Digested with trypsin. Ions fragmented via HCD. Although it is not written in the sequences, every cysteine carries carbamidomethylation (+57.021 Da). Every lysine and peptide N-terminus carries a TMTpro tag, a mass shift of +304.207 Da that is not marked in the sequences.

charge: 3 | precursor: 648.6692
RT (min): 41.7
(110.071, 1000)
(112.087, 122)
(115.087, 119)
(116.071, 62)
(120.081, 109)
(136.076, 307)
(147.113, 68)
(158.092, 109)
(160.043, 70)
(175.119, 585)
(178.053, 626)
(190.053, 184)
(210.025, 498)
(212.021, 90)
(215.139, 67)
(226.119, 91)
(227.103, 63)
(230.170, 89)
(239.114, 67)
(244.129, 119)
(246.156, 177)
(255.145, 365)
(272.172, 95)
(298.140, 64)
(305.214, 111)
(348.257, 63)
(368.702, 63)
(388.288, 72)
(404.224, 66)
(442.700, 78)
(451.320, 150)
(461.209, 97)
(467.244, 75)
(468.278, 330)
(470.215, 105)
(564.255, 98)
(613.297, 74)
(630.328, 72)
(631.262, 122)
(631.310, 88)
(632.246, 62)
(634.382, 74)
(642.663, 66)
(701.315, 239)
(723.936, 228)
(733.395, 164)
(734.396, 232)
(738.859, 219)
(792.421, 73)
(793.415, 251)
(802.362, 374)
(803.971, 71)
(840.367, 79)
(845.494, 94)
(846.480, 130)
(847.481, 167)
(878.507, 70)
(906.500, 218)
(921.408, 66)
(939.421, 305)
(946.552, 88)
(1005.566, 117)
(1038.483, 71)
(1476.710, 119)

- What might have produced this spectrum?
  YPNGGLVHTHCAASR
Confidence in the match: confident, 99%
Other possibilities: none close

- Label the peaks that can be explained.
  H immonium at 110.071, R-NH3 immonium at 112.087, Y immonium at 136.076, y1-NH3 at 158.092, y1 at 175.119, int HT at 239.114, cleaved tag at 305.214, y4 at 404.224, y8-H2O²⁺ at 461.209, b1 at 468.278, y8²⁺ at 470.215, y5 at 564.255, parent-H2O³⁺ at 642.663, y6 at 701.315, y14²⁺ at 738.859, b5 at 793.415, y7 at 802.362, a6 at 878.507, b6 at 906.500, y8-H2O at 921.408, y8 at 939.421, b7 at 1005.566, y9 at 1038.483, y14 at 1476.710

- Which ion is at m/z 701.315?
  The ion y6 accounts for m/z 701.315: the last 6 residues (HCAASR), charge 1+.

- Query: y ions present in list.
  y1, y4, y5, y6, y7, y8, y9 and y14.